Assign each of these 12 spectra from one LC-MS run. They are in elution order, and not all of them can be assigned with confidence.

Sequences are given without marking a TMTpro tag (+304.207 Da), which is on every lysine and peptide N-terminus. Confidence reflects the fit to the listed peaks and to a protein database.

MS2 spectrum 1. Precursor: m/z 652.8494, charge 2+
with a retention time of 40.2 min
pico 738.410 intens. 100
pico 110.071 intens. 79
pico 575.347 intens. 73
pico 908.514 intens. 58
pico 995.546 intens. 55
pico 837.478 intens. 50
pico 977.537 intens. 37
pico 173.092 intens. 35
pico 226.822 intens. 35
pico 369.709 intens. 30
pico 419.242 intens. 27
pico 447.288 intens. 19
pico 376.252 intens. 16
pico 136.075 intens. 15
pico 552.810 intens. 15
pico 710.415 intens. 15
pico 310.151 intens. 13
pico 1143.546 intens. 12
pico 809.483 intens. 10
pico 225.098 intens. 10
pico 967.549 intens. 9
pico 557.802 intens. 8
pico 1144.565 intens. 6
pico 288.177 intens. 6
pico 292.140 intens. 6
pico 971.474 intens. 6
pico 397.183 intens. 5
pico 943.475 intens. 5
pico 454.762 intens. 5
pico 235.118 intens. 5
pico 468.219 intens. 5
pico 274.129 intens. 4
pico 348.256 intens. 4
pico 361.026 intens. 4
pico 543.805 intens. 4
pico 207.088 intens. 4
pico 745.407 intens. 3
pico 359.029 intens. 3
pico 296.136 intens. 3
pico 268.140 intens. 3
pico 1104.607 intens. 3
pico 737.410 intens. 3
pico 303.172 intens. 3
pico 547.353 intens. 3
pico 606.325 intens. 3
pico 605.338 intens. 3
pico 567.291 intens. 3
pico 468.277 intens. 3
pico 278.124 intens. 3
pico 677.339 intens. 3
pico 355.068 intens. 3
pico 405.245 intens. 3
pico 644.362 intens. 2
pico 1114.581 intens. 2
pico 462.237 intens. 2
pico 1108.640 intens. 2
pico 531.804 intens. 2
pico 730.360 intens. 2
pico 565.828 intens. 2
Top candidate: AAQYVASHPG - 0.99
Formula: C52[13C]7H90N14[15N]2O17; Backbone bonds with an ion: 8 of 9; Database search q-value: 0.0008
Labelled peaks: 110.071 H immonium; 136.075 Y immonium; 173.092 y2; 207.088 int. SH-H2O; 225.098 int. SH; 235.118 int. HP; 278.124 int. ASH-H2O; 292.140 y3-H2O; 296.136 int. ASH; 310.151 y3; 348.256 a1; 376.252 b1; 397.183 y4; 447.288 b2; 462.237 int. AQYV; 468.219 y5; 547.353 a3; 557.802 b8-H2O(2+); 567.291 y6; 575.347 b3; 606.325 b9-H2O(2+); 710.415 a4; 738.410 b4; 809.483 a5; 837.478 b5; 908.514 b6; 967.549 a7; 977.537 b7-H2O; 995.546 b7

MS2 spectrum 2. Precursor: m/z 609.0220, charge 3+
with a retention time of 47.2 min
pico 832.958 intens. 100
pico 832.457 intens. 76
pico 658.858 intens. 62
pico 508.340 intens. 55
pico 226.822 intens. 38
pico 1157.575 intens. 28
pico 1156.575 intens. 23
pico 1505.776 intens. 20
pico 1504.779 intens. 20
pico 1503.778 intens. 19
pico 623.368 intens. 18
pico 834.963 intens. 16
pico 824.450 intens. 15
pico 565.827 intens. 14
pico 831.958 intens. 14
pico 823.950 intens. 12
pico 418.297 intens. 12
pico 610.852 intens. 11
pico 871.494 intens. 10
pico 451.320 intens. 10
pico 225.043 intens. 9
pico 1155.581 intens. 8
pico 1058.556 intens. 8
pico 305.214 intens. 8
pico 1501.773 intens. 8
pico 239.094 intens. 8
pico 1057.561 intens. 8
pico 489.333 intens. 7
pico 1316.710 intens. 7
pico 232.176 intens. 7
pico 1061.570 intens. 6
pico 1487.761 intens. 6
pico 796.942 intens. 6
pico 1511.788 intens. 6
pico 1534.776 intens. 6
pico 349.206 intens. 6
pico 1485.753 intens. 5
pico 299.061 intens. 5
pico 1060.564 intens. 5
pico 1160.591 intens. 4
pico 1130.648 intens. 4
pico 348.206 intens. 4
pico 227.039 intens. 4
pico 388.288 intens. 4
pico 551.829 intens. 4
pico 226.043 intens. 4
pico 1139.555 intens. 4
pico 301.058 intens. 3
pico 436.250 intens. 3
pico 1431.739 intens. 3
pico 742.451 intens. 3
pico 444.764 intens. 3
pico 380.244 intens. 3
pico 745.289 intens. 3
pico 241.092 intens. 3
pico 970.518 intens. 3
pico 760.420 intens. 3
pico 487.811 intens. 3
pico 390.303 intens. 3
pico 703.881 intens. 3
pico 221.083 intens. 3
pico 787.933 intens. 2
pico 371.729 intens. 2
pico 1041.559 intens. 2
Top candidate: IANRELEAN[Deamidated]GK picked at isotope +1 - 0.90
Formula: C66[13C]14H136N18[15N]4O25; Backbone bonds with an ion: 8 of 10
Labelled peaks: 305.214 intact tag; 371.729 b4-NH3(2+); 380.244 b4(2+); 390.303 a1; 418.297 b1; 436.250 b5-NH3(2+); 444.764 b5(2+); 451.320 y1; 489.333 b2; 508.340 y2; 565.827 b7(2+); 623.368 y3; 658.858 b9(2+); 703.881 y10(2+); 742.451 b4-NH3; 871.494 b5-NH3; 1130.648 b7; 1316.710 b9

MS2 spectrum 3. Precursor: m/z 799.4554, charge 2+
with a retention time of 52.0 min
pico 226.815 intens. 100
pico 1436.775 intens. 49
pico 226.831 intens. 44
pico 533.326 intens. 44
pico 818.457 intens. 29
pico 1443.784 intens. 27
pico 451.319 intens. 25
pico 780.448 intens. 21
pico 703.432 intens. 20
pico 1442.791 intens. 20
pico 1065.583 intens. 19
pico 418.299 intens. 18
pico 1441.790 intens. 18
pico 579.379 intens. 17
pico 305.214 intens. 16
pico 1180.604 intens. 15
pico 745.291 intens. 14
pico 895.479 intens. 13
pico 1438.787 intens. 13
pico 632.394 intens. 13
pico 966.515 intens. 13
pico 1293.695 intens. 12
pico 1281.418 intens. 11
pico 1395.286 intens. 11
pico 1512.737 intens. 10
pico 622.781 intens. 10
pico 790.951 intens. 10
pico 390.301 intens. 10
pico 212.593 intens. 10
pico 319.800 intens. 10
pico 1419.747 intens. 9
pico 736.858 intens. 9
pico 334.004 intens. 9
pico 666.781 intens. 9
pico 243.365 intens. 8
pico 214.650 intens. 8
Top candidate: LN[Deamidated]VADNSGAK - 0.99
Formula: C56[13C]14H118N14[15N]4O23; Backbone bonds with an ion: 7 of 9; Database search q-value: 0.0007; Organism: Bdellovibrio bacteriovorus
Labelled peaks: 305.214 intact tag; 390.301 a1; 418.299 b1; 451.319 y1; 533.326 b2; 579.379 y3; 632.394 b3; 703.432 b4; 780.448 y5; 818.457 b5; 895.479 y6; 966.515 y7; 1065.583 y8; 1180.604 y9

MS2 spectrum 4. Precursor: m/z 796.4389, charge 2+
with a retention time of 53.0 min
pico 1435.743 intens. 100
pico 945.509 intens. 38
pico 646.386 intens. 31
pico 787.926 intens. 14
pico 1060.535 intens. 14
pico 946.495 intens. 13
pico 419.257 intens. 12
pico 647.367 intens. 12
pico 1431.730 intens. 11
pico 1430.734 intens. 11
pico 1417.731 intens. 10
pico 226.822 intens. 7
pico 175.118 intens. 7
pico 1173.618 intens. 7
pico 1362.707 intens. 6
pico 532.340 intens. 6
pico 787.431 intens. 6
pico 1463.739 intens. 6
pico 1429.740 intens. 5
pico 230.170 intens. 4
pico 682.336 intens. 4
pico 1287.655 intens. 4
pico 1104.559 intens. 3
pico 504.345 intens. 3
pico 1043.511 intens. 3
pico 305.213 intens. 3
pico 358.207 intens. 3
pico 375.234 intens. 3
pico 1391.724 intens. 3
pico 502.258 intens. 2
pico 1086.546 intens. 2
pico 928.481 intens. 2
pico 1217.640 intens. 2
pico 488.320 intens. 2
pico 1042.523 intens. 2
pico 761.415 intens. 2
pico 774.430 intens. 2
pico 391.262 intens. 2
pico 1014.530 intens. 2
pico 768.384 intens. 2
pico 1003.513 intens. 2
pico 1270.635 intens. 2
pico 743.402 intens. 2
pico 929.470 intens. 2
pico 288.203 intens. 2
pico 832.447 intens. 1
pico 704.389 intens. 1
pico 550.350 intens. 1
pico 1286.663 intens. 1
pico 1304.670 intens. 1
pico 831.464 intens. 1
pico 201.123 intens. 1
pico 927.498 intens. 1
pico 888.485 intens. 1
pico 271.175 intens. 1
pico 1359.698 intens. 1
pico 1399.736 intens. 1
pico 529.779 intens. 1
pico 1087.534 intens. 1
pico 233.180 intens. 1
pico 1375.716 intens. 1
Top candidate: NLN[Deamidated]GQNGTISLR - 0.99
Formula: C60[13C]7H115N19[15N]2O23; Backbone bonds with an ion: 11 of 11
Labelled peaks: 175.118 y1; 201.123 int. IS; 271.175 y2-NH3; 288.203 y2; 305.213 intact tag; 358.207 y3-NH3; 375.234 y3; 391.262 a1; 419.257 b1; 488.320 y4; 504.345 a2; 532.340 b2; 646.386 y6; 647.367 b3; 704.389 b4; 743.402 y7-NH3; 787.431 parent-H2O(2+); 787.926 parent-NH3(2+); 832.447 b5; 888.485 y8; 927.498 y9-H2O; 928.481 b6-H2O; 929.470 b6-NH3; 945.509 y9; 946.495 b6; 1003.513 b7; 1042.523 y10-H2O; 1043.511 y10-NH3; 1060.535 y10; 1086.546 b8-H2O; 1087.534 b8-NH3; 1104.559 b8; 1173.618 y11; 1217.640 b9; 1286.663 b10-H2O; 1287.655 b10-NH3; 1304.670 b10; 1399.736 b11-H2O

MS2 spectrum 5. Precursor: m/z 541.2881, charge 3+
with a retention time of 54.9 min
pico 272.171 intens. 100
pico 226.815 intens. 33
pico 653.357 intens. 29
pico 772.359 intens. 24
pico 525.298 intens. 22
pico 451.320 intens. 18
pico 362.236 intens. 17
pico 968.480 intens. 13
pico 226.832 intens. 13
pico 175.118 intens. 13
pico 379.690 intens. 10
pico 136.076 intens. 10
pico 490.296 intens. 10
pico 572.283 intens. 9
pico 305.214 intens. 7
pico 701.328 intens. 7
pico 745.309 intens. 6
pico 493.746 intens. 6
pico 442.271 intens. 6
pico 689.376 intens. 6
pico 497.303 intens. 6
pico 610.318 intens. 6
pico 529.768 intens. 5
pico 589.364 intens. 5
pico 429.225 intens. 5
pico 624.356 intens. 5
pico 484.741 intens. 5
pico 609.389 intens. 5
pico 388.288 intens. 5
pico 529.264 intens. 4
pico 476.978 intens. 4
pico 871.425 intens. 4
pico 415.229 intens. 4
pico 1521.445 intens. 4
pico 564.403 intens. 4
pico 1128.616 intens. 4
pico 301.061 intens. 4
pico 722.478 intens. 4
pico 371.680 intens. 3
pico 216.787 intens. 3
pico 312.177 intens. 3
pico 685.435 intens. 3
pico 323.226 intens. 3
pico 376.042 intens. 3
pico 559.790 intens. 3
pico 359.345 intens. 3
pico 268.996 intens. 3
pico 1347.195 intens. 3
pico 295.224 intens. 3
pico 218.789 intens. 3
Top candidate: GYQPVAEYAYR picked at isotope +1 - 0.90
Formula: C69[13C]7H110N16[15N]2O21; Backbone bonds with an ion: 8 of 10; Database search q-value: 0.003; Organism: Bdellovibrio bacteriovorus
Labelled peaks: 136.076 Y immonium; 175.118 y1; 305.214 intact tag; 362.236 b1; 484.741 y8(2+); 497.303 a2; 525.298 b2; 572.283 y4; 653.357 b3; 701.328 y5; 772.359 y6; 871.425 y7; 968.480 y8

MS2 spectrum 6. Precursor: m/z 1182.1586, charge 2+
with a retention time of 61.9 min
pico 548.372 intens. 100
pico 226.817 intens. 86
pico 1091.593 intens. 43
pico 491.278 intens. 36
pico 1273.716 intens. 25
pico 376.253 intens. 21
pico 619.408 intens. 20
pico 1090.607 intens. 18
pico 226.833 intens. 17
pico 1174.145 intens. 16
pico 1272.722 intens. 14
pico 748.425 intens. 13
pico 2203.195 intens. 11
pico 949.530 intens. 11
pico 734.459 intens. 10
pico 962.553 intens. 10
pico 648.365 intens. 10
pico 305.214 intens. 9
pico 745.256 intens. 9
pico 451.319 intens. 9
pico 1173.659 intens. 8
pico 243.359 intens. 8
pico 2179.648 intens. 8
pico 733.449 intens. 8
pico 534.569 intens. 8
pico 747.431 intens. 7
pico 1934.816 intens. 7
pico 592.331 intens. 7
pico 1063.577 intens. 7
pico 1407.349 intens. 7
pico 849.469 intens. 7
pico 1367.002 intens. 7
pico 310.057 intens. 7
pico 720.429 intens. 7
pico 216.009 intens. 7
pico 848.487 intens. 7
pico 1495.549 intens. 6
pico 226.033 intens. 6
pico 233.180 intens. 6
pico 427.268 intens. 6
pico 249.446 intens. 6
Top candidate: AN[Deamidated]TGVTLEPINSQNAPK - 0.90; or ANTGVTLEPINSQ[Deamidated]NAPK - 0.05
Formula: C90[13C]14H173N23[15N]4O34; Backbone bonds with an ion: 11 of 16; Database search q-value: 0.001
Labelled peaks for the leading candidate: 305.214 intact tag; 376.253 b1; 451.319 y1; 491.278 b2; 548.372 y2; 592.331 b3; 619.408 y3; 733.449 y4; 748.425 b5; 849.469 b6; 962.553 b7; 1091.593 b8; 1173.659 parent-NH3(2+); 1272.722 y9

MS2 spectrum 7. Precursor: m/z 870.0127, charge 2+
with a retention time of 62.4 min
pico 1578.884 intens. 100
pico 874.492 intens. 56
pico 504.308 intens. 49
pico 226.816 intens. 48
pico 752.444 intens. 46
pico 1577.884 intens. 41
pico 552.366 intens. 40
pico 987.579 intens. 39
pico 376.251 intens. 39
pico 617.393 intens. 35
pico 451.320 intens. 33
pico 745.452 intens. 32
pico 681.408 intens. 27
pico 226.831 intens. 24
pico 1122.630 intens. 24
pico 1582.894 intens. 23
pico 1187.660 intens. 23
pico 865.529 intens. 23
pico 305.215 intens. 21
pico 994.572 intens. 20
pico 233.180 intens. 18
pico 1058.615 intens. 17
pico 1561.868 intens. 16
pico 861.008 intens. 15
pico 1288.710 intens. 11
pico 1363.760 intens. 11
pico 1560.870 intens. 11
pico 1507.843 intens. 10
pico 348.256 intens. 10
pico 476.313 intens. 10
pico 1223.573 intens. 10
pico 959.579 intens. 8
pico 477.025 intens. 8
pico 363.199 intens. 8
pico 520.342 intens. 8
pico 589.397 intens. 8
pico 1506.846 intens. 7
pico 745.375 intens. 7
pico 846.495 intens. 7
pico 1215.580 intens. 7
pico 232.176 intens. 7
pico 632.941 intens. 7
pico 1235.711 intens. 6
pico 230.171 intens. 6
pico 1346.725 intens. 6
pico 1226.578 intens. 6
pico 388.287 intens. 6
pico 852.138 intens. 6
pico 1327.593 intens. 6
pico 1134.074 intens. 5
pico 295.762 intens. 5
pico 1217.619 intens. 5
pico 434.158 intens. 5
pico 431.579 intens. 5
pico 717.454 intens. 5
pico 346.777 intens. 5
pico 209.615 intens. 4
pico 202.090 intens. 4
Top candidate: AQLQEIAQ[Deamidated]TK - 0.99
Formula: C64[13C]14H133N15[15N]4O24; Backbone bonds with an ion: 9 of 9; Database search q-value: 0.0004
Labelled peaks: 305.215 intact tag; 348.256 a1; 376.251 b1; 451.320 y1; 476.313 a2; 504.308 b2; 552.366 y2; 589.397 a3; 617.393 b3; 681.408 y3; 717.454 a4; 745.452 b4; 752.444 y4; 846.495 a5; 861.008 parent-H2O(2+); 865.529 y5; 874.492 b5; 959.579 a6; 987.579 b6; 994.572 y6; 1058.615 b7; 1122.630 y7; 1187.660 b8; 1235.711 y8; 1288.710 b9; 1363.760 y9

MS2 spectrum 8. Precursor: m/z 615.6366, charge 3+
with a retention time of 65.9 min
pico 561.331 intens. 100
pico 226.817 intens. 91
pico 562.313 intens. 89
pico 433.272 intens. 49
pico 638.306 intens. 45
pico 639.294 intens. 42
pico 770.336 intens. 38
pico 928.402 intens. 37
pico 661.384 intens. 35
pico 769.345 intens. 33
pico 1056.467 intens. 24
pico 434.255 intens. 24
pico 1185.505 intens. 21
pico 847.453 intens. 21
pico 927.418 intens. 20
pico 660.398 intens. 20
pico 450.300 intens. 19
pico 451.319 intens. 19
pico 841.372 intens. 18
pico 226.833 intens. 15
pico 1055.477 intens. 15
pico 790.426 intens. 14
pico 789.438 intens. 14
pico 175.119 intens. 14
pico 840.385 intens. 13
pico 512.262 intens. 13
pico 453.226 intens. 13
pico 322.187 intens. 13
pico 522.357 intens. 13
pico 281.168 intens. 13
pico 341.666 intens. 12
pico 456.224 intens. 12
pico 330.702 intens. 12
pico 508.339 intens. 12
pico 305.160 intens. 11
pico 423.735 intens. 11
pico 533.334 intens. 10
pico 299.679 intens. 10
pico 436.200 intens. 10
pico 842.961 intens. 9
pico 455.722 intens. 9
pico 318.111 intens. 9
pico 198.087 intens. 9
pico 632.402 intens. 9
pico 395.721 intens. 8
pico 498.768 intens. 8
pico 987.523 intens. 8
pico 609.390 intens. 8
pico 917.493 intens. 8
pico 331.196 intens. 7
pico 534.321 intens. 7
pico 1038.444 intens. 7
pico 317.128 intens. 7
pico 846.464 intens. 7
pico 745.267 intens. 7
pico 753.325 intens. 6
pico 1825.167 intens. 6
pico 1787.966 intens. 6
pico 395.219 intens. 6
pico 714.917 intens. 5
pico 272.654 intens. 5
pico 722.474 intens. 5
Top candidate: QQVEGASAMGQ[Deamidated]MFR - 0.95
Formula: C71[13C]7H126N20[15N]2O25S2; Backbone bonds with an ion: 12 of 13; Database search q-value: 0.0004
Labelled peaks: 175.119 y1; 305.160 y2-NH3; 318.111 int. MGQ[Deamidated]; 322.187 y2; 433.272 b1; 436.200 y3-NH3; 453.226 y3; 533.334 a2; 561.331 b2; 632.402 a3; 639.294 y5; 660.398 b3; 770.336 y6; 789.438 b4; 841.372 y7; 846.464 b5; 917.493 b6; 928.402 y8; 1038.444 y10-H2O; 1056.467 y10; 1185.505 y11

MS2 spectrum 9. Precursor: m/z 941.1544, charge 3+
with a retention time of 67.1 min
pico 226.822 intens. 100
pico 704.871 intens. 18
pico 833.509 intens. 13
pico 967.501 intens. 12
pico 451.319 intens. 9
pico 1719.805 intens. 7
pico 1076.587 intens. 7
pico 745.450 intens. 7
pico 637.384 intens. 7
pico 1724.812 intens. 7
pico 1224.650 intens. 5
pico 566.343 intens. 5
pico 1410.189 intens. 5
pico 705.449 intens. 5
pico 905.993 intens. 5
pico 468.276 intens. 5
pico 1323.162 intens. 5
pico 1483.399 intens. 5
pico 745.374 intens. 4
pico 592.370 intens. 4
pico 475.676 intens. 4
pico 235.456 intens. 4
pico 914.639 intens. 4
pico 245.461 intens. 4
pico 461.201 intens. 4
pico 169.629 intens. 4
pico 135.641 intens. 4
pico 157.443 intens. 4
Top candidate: TVSIQQDFNATSSAVGGTDADK picked at isotope +1 - 0.90
Formula: C107[13C]14H196N28[15N]4O44; Backbone bonds with an ion: 9 of 21; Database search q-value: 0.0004; Organism: Bdellovibrio bacteriovorus
Labelled peaks: 451.319 y1; 566.343 y2; 592.370 b3; 637.384 y3; 705.449 b4; 833.509 b5; 967.501 y7; 1076.587 b7; 1224.650 y10

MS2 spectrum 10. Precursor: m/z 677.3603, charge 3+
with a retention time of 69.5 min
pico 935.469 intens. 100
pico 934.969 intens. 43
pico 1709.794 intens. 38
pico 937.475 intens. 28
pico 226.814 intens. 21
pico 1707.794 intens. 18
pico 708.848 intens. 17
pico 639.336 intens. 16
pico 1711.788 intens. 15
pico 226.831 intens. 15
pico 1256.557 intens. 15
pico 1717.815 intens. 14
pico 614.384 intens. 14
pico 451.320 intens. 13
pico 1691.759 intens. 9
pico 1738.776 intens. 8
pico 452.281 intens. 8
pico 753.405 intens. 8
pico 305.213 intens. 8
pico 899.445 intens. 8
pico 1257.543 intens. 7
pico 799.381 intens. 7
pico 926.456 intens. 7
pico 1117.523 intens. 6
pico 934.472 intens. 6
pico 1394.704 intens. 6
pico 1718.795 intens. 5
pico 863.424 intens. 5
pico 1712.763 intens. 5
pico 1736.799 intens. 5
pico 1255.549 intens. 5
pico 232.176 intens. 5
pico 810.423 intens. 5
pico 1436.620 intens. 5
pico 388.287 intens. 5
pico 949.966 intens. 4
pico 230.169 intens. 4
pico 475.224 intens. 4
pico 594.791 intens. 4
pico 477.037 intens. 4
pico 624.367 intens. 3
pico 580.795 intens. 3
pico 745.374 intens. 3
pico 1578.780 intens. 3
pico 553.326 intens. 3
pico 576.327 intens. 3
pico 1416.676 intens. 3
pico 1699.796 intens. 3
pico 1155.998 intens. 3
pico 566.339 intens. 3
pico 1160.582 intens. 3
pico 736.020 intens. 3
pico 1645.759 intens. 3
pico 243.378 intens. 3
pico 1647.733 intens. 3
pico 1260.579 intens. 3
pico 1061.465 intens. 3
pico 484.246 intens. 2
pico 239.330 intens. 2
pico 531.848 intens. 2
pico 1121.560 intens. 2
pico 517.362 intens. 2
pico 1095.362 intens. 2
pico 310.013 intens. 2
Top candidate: FTAEGVQEIDYK with a sodium ion in place of a proton (+21.982 Da); the site is not settled - 0.40
Labelled peaks: 305.213 intact tag; 451.320 y1; 452.281 b1; 553.326 b2; 614.384 y2; 624.367 b3; 639.336 y8(2+); 753.405 b4; 810.423 b5; 1121.560 y6; 1416.676 b10; 1578.780 y11

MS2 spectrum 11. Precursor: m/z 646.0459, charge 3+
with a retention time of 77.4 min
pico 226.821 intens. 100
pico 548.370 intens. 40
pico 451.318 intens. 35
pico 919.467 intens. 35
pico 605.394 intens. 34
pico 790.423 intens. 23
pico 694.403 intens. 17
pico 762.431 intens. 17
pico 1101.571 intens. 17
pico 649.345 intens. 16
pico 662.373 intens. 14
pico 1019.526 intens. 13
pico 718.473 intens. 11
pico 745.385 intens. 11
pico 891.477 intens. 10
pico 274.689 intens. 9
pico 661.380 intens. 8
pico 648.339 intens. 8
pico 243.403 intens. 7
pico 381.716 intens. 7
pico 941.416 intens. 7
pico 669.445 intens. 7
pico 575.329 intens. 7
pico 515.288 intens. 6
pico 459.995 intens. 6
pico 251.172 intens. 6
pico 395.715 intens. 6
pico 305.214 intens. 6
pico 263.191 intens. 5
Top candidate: Q[Deamidated]IDQELSVLGPK - 0.50; or QIDQ[Deamidated]ELSVLGPK - 0.45
Organism: Bdellovibrio bacteriovorus
Labelled peaks for the leading candidate: 274.689 y2(2+); 305.214 intact tag; 451.318 y1; 548.370 y2; 605.394 y3; 662.373 b3; 718.473 y4; 762.431 a4; 790.423 b4; 891.477 a5; 919.467 b5; 1101.571 b7-H2O

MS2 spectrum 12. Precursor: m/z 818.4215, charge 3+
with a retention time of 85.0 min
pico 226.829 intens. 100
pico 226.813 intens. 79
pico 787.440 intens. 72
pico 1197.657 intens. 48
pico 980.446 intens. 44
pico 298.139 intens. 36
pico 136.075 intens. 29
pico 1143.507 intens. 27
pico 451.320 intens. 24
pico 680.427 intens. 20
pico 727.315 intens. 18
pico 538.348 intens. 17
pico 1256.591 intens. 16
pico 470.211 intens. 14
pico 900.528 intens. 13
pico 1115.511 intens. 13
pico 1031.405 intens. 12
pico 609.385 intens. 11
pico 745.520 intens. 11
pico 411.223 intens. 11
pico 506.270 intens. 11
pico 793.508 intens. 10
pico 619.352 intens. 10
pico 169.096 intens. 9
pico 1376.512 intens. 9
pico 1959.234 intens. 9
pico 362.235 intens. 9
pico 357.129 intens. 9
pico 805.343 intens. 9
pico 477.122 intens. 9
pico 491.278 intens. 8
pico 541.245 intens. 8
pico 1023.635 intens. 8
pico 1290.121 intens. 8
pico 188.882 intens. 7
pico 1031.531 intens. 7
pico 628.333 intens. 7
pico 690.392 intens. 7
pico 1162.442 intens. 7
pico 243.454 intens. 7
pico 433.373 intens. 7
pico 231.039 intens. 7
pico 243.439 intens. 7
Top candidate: GEGTSN[Deamidated]EYLPAEIPALPSFR - 0.90
Formula: C104[13C]7H170N24[15N]2O36; Backbone bonds with an ion: 10 of 19; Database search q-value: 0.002; Organism: Bdellovibrio bacteriovorus
Labelled peaks: 136.075 Y immonium; 298.139 int. PAE; 362.235 b1; 411.223 int. LPAE; 491.278 b2; 506.270 y4; 619.352 y5; 690.392 y6; 787.440 y7; 900.528 y8; 980.446 b7; 1115.511 a8; 1143.507 b8; 1197.657 y11; 1256.591 b9

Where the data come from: Proteins were subjected to digestion with trypsin. Acquisition instrument: Orbitrap Fusion Lumos.